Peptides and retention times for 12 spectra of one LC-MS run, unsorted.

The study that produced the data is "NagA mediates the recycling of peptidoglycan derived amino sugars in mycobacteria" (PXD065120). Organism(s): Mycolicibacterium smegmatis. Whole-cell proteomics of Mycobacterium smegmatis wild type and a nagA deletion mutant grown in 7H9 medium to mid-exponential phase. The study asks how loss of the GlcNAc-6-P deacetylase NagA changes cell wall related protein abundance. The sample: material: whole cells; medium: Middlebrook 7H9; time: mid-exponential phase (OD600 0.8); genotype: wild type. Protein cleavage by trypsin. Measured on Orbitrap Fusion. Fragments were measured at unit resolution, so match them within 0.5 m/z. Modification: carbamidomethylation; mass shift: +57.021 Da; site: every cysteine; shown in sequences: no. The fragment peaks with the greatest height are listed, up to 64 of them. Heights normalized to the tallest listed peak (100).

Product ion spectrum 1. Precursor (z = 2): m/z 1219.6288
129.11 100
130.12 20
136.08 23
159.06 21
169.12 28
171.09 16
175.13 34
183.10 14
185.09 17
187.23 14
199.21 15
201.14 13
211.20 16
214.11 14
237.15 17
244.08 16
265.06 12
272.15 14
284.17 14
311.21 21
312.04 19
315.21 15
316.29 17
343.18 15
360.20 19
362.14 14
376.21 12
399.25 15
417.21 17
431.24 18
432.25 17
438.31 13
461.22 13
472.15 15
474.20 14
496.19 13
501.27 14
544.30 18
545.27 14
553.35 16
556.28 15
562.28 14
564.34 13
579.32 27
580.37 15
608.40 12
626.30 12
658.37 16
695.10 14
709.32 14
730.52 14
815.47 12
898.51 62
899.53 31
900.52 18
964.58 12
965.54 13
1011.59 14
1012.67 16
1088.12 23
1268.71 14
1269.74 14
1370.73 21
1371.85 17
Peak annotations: 175.13 -> y1 +R, 360.20 -> y3 +AN, 431.24 -> y4 +A, 544.30 -> y5 +L, 730.52 -> y6 +W, 898.51 -> y8 +PA, 1011.59 -> y9 +L, 1268.71 -> y11 +QE, 815.47 -> y14^2+ +FLT, 265.06 -> b2 +TY, 579.32 -> b4 +KW, 272.15 -> y2-NH3, 343.18 -> y3-NH3, 376.21 -> b3-NH3, 562.28 -> b4-NH3, 237.15 -> a2, 136.08 -> imm(Y), 159.06 -> imm(W), 899.53 -> y8 isotope
Possible peptides: {"TYKWETFLTQELPAWLAANR": 0.99}
tR = 105.8 min

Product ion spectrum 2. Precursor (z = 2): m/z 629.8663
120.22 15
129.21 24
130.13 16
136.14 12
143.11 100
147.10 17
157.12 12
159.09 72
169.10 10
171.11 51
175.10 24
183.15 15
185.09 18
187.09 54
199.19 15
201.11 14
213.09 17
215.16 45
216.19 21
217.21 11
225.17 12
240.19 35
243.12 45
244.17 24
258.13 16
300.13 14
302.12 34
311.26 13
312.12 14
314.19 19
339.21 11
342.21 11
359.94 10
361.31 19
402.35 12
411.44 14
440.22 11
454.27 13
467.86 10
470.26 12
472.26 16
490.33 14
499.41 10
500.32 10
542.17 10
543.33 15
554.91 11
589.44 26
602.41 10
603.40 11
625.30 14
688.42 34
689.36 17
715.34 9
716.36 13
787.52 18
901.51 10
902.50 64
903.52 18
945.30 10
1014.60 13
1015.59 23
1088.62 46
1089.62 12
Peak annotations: 147.10 -> y1 +K, 361.31 -> y3 +TI, 490.33 -> y4 +E, 589.44 -> y5 +V, 688.42 -> y6 +V, 787.52 -> y7 +V, 902.50 -> y8 +D, 1088.62 -> y10 +SV, 171.11 -> b2 +GI, 258.13 -> b3 +S, 472.26 -> b5 +VD, 243.12 -> y2-NH3, 240.19 -> b3-H2O, 339.21 -> b4-H2O, 454.27 -> b5-H2O, 143.11 -> a2, 543.33 -> a6, 689.36 -> y6 isotope, 903.52 -> y8 isotope, 1089.62 -> y10 isotope
Possible peptides: {"GISVDVVVETIK": 0.99}
tR = 78.7 min

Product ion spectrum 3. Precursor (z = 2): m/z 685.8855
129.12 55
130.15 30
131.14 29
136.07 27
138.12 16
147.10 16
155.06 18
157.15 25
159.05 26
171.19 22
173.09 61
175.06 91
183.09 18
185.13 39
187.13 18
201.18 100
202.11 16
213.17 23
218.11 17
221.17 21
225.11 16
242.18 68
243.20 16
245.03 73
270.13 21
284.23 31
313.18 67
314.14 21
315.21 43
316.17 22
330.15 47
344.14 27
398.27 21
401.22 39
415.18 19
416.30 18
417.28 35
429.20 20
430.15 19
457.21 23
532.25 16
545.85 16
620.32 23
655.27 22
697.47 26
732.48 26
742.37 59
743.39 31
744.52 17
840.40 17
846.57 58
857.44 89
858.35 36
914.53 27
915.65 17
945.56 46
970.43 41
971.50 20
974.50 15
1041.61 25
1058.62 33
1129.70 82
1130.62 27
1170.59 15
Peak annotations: 175.06 -> y1 +R, 417.28 -> y3 +LE, 532.25 -> y4 +D, 732.48 -> y6 +TV, 846.57 -> y7 +N, 945.56 -> y8 +V, 1058.62 -> y9 +L, 1129.70 -> y10 +A, 242.18 -> b2 +IQ, 313.18 -> b3 +A, 157.15 -> y1-H2O, 1041.61 -> y9-NH3, 225.11 -> b2-NH3, 398.27 -> a4, 1130.62 -> y10 isotope
Possible peptides: {"IQALVNTVDLER": 0.99}
tR = 62.2 min

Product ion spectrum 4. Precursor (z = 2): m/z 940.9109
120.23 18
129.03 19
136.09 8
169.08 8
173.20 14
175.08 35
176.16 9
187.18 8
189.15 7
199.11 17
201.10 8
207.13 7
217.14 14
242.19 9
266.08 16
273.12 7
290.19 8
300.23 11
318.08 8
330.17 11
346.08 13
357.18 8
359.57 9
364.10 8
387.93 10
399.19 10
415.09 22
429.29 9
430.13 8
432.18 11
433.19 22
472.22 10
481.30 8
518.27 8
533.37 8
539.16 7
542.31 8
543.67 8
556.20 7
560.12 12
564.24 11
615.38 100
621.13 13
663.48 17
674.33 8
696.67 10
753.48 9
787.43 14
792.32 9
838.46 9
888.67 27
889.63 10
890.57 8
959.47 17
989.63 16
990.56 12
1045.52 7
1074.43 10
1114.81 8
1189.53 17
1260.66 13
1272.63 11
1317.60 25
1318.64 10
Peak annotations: 175.08 -> y1 +R, 290.19 -> y2 +D, 518.27 -> y4 +EV, 615.38 -> y5 +P, 787.43 -> y7 +GD, 959.47 -> y9 +AT, 1074.43 -> y10 +D, 1189.53 -> y11 +D, 1260.66 -> y12 +A, 1317.60 -> y13 +G, 217.14 -> b2 +ES, 364.10 -> b3 +F, 564.24 -> b5 +SL, 273.12 -> y2-NH3, 199.11 -> b2-H2O, 346.08 -> b3-H2O, 433.19 -> b4-H2O, 674.33 -> b7-H2O, 189.15 -> a2, 120.23 -> imm(F), 1318.64 -> y13 isotope
Possible peptides: {"ESFSLGADDATGDPEVDR": 0.99}
tR = 60.5 min

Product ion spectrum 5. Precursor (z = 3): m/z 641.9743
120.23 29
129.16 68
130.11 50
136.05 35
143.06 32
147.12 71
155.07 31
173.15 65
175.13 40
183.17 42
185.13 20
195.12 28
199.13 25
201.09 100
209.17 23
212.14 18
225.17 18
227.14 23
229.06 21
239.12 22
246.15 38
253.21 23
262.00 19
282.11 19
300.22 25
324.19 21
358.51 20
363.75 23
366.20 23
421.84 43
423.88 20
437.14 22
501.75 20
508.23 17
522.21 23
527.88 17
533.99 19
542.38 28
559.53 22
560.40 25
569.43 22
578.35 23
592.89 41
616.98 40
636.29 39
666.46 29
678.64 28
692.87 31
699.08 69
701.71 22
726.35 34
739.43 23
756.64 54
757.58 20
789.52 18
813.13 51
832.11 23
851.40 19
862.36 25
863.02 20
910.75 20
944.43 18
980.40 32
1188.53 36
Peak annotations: 147.12 -> y1 +K, 246.15 -> y2 +V, 522.21 -> y4 +EF, 851.40 -> y7 +EAE, 980.40 -> y8 +E, 559.53 -> y9^2+ +H, 1188.53 -> y10 +A, 699.08 -> y12^2+ +HA, 756.64 -> y13^2+ +D, 813.13 -> y14^2+ +L, 542.38 -> y14^3+, 862.36 -> y15^2+ +V, 201.09 -> b2 +EA, 300.22 -> b3 +V, 944.43 -> b9, 358.51 -> b10^3+ +E, 701.71 -> b13^2+ +EAE, 560.40 -> b15^3+ +EF, 129.16 -> y1-H2O, 282.11 -> b3-H2O, 692.87 -> b13-H2O^2+, 173.15 -> a2, 636.29 -> parent-H2O^3+
Possible peptides: {"EAVLDHAAHEEAEEFVK": 0.98}
tR = 45.5 min

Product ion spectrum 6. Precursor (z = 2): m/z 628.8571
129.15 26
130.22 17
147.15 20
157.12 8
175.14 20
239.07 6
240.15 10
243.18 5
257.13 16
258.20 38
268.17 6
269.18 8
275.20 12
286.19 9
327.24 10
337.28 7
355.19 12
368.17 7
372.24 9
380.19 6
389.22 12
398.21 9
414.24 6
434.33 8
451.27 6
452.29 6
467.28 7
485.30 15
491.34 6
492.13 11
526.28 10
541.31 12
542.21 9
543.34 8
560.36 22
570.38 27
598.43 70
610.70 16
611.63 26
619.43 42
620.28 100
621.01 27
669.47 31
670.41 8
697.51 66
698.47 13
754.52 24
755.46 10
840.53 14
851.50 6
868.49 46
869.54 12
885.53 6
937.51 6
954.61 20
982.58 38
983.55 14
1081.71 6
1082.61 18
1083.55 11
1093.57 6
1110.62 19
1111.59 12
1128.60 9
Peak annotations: 147.15 -> y1 +K, 275.20 -> y2 +Q, 389.22 -> y3 +N, 560.36 -> y5 +GN, 327.24 -> b3 +RVA, 398.21 -> b4 +A, 485.30 -> b5 +S, 598.43 -> b6 +I, 697.51 -> b7 +V, 754.52 -> b8 +G, 868.49 -> b9 +N, 982.58 -> b10 +N, 1110.62 -> b11 +Q, 257.13 -> y2-H2O, 258.20 -> y2-NH3, 372.24 -> y3-NH3, 239.07 -> b2-NH3, 380.19 -> b4-H2O, 467.28 -> b5-H2O, 851.50 -> b9-NH3, 1093.57 -> b11-NH3, 570.38 -> a6, 669.47 -> a7, 840.53 -> a9, 954.61 -> a10, 129.15 -> a1 or y1-H2O, 1082.61 -> y11-H2O or a11, 620.28 -> parent-H2O^2+, 698.47 -> b7 isotope, 869.54 -> b9 isotope, 1111.59 -> b11 isotope
Possible peptides: {"RVAASIVGNNQK": 0.99}
tR = 22.2 min

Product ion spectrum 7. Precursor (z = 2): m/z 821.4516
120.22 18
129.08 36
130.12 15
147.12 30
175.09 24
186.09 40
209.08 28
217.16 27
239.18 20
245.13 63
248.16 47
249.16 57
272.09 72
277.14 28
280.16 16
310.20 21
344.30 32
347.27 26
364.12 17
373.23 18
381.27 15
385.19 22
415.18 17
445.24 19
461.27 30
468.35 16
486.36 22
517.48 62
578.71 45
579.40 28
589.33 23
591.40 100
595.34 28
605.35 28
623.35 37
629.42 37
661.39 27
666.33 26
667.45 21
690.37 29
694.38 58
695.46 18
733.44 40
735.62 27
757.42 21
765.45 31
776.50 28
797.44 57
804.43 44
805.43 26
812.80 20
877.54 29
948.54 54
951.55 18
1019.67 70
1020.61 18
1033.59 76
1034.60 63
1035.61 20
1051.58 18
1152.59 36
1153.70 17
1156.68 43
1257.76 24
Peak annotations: 147.12 -> y1 +K, 248.16 -> y2 +T, 347.27 -> y3 +V, 591.40 -> y5 +PF, 776.50 -> y7 +GK, 877.54 -> y8 +T, 948.54 -> y9 +A, 1019.67 -> y10 +A, 1156.68 -> y11 +H, 578.71 -> y11^2+, 1257.76 -> y12 +T, 629.42 -> y12^2+, 735.62 -> y14^2+ +VL, 272.09 -> b3 +GDV, 385.19 -> b4 +L, 486.36 -> b5 +T, 623.35 -> b6 +H, 694.38 -> b7 +A, 765.45 -> b8 +A, 1051.58 -> b11 +TGK, 129.08 -> y1-H2O, 468.35 -> b5-H2O, 605.35 -> b6-H2O, 1033.59 -> b11-H2O, 595.34 -> a6, 666.33 -> a7, 812.80 -> parent-H2O^2+, 120.22 -> imm(F), 695.46 -> b7 isotope, 1020.61 -> y10 isotope, 1034.60 -> b11-H2O isotope
Possible peptides: {"GDVLTHAATGKPFVTK": 0.99}
tR = 32.0 min

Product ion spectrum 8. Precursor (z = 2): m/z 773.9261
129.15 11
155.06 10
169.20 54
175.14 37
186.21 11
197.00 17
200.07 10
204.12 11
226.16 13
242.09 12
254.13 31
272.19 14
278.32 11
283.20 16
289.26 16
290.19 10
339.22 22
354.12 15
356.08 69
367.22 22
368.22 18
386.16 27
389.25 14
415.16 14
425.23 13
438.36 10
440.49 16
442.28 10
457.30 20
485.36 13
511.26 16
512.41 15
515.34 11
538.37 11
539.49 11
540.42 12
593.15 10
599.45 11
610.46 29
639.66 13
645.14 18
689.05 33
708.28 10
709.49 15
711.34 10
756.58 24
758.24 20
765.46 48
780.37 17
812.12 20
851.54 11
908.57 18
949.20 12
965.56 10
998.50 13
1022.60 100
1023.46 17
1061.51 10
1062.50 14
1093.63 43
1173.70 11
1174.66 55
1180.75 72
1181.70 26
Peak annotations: 175.14 -> y1 +R, 610.46 -> y6, 709.49 -> y7 +V, 780.37 -> y8 +A, 851.54 -> y9 +A, 908.57 -> y10 +G, 965.56 -> y11 +G, 1022.60 -> y12 +G, 1093.63 -> y13 +A, 1180.75 -> y14 +S, 689.05 -> y16^2+ +PV, 367.22 -> b4, 339.22 -> a4, 1023.46 -> y12 isotope, 1181.70 -> y14 isotope
Possible peptides: {"IGPVSAGGGAAVGGHAIR": 0.99}
tR = 32.9 min

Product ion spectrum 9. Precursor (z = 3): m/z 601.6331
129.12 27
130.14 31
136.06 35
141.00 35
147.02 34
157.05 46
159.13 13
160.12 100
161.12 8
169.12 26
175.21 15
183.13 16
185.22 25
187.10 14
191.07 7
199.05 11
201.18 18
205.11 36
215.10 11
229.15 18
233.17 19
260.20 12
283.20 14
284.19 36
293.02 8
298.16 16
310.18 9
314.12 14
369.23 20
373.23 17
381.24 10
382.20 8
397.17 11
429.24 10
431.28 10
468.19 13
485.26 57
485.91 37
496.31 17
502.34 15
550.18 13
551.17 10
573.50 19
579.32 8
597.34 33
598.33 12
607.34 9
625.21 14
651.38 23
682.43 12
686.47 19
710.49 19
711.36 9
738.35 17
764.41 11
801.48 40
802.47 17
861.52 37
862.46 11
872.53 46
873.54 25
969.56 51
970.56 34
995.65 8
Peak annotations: 147.02 -> y1 +K, 310.18 -> y2 +Y, 381.24 -> y3 +A, 191.07 -> y3^2+, 496.31 -> y4 +D, 625.21 -> y5 +E, 738.35 -> y6 +I, 995.65 -> y8 +EQ, 298.16 -> b3 +ALI, 369.23 -> b4 +A, 129.12 -> y1-H2O, 607.34 -> y5-H2O, 157.05 -> a2, 651.38 -> a6, 185.22 -> b2 or b4^2+, 136.06 -> imm(Y)
Possible peptides: {"ALIAFYEEQIEDAYK": 0.99}
tR = 99.3 min

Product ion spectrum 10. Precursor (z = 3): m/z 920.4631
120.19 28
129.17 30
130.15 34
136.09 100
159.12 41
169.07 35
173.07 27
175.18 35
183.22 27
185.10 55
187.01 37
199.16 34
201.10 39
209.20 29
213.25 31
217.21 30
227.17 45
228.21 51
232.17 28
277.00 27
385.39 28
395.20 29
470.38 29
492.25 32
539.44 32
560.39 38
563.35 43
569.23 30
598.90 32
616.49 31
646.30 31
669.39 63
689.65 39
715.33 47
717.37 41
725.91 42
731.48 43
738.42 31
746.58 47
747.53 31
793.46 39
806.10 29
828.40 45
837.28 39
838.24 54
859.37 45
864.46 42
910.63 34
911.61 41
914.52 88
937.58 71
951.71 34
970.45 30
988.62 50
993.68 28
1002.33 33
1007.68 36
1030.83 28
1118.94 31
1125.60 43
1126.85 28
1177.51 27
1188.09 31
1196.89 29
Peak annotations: 175.18 -> y1 +R, 232.17 -> y2 +G, 560.39 -> y5 +EQA, 746.58 -> y7 +SV, 859.37 -> y8 +L, 988.62 -> y9 +E, 1125.60 -> y10 +H, 1196.89 -> y11 +A, 1188.09 -> y22^2+, 669.39 -> b12^2+, 725.91 -> b13^2+ +L, 1007.68 -> b18^2+, 970.45 -> y9-H2O, 914.52 -> parent-H2O^3+, 120.19 -> imm(F)
Possible peptides: {"NDRPTGTFTFAELLAHELSVEQAGR": 0.99}
tR = 99.0 min

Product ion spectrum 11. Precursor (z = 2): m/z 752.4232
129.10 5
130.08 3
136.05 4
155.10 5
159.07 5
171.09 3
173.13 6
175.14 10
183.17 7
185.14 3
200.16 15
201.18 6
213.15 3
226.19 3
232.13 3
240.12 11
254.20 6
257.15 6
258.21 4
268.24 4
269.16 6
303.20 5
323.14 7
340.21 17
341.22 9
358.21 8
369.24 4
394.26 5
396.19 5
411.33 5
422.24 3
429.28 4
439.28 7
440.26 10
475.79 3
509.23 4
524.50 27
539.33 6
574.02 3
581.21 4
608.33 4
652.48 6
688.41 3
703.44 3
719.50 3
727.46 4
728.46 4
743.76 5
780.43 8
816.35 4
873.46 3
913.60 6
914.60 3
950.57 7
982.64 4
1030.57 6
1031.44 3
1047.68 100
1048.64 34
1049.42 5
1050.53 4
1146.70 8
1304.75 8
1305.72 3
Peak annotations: 175.14 -> y1 +R, 232.13 -> y2 +G, 303.20 -> y3 +A, 539.33 -> y5 +VH, 652.48 -> y6 +I, 780.43 -> y7 +Q, 950.57 -> y9 +GI, 475.79 -> y9^2+, 1047.68 -> y10 +P, 524.50 -> y10^2+, 1146.70 -> y11 +V, 574.02 -> y11^2+, 1304.75 -> y13 +GT, 200.16 -> b2 +AQ, 257.15 -> b3 +G, 358.21 -> b4 +T, 422.24 -> y4-H2O, 1030.57 -> y10-NH3, 183.17 -> b2-NH3, 240.12 -> b3-NH3, 340.21 -> b4-H2O, 439.28 -> b5-H2O, 429.28 -> a5, 440.26 -> y4 or b5-NH3, 1031.44 -> y10-NH3 isotope, 1048.64 -> y10 isotope, 1305.72 -> y13 isotope
Possible peptides: {"AQGTVPGIQIVHAGR": 0.99}
tR = 40.4 min

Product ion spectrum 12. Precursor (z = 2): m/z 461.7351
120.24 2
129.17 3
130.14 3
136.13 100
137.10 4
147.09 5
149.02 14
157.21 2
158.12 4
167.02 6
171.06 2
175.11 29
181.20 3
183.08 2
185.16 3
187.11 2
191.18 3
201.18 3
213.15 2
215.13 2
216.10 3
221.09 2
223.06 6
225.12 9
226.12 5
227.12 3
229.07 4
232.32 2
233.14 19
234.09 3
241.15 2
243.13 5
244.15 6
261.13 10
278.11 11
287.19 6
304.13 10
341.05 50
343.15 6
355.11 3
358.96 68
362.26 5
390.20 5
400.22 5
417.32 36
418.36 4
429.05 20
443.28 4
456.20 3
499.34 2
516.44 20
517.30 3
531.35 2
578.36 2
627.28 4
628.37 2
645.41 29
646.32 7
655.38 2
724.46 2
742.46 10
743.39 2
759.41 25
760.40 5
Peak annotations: 175.11 -> y1 +R, 304.13 -> y2 +E, 417.32 -> y3 +L, 516.44 -> y4 +V, 645.41 -> y5 +E, 759.41 -> y6 +N, 278.11 -> b2 +YN, 157.21 -> y1-H2O, 158.12 -> y1-NH3, 287.19 -> y2-NH3, 400.22 -> y3-NH3, 499.34 -> y4-NH3, 627.28 -> y5-H2O, 742.46 -> y6-NH3, 261.13 -> b2-NH3, 390.20 -> b3-NH3, 418.36 -> y3 isotope, 517.30 -> y4 isotope, 646.32 -> y5 isotope, 743.39 -> y6-NH3 isotope, 760.40 -> y6 isotope
Possible peptides: {"YNEVLER": 0.99}
tR = 27.9 min